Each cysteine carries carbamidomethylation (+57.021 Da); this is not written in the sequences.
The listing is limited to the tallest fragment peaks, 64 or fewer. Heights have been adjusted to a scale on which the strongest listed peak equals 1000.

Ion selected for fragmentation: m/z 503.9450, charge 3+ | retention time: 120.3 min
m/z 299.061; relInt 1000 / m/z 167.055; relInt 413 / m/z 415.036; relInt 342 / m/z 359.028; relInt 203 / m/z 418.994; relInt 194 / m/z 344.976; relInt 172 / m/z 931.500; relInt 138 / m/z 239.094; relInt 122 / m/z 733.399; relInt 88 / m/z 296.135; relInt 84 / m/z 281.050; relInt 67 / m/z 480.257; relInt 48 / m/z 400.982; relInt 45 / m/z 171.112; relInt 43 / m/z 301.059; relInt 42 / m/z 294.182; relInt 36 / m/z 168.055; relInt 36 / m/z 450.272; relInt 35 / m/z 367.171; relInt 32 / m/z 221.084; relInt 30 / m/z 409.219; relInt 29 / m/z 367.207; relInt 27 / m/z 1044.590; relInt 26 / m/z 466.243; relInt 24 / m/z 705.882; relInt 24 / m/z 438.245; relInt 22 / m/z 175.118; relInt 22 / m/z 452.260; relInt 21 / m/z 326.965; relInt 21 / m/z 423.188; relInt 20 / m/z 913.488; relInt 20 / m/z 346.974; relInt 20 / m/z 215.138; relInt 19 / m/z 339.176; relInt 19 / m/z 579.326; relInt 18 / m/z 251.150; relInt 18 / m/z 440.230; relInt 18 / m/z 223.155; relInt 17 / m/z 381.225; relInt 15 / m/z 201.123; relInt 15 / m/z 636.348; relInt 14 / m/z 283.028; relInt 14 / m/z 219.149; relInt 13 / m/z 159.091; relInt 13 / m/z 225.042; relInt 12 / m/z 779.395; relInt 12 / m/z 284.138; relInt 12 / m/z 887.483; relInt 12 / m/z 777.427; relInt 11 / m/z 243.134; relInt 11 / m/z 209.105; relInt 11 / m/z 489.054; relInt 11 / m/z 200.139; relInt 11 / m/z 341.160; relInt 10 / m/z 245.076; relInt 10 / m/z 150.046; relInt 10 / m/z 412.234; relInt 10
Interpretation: VASAHLPTPWGVFK
Probability: 0.90
Alternative assignments: n/a
Modified residues: none | Precursor mass error: -0.5 ppm | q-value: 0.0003 | Protein: Riboflavin biosynthesis protein RibBA (ribBA, O66679) | Position in protein: 217-230 | Taxon: Aquifex aeolicus
Fragment matches:
294.182  y2
450.272  y4
636.348  y5
733.399  y6
367.207  y6^2
931.500  y8
1044.590  y9
705.882  y13^2
171.112  b2
466.243  b5
579.326  b6
777.427  b8
409.219  y7-NH3^2
913.488  y8-H2O
438.245  a5
159.091  immonium W

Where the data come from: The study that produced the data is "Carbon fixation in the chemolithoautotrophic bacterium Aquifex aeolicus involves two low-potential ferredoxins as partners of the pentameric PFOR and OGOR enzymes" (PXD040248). The sample derives from Aquifex aeolicus. Conditions of this sample: strain: VF5; material: cells; medium: SME mineral medium with thiosulfate under H2/CO2; time: late exponential phase; extract: total protein extract (5% SDS), S-Trap digestion. Peptides were produced with trypsin as the protease. MS instrument: Q Exactive | fragmentation: HCD.